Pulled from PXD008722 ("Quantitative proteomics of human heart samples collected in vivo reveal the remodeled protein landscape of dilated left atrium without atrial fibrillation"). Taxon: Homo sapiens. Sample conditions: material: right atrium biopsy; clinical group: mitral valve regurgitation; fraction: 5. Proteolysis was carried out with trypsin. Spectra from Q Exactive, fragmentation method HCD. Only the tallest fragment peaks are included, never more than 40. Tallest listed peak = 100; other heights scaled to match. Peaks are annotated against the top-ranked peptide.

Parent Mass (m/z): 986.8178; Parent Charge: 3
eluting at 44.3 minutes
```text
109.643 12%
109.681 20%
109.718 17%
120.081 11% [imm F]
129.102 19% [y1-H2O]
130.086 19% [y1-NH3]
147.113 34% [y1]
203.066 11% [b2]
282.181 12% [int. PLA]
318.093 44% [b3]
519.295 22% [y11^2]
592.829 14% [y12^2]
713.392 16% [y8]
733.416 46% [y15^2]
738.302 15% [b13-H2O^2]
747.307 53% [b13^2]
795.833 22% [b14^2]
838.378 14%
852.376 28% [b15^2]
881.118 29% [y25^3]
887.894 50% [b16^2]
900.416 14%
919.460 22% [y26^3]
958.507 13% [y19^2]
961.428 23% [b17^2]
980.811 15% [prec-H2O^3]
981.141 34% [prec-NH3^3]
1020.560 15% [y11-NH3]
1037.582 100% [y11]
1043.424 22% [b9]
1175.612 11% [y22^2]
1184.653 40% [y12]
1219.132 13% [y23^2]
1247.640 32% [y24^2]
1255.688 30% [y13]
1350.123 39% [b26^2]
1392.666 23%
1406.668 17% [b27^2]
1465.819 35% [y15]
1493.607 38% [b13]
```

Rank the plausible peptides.
SDDFGSFMRPHSEPLAFPARPGGAGNIK (0.99)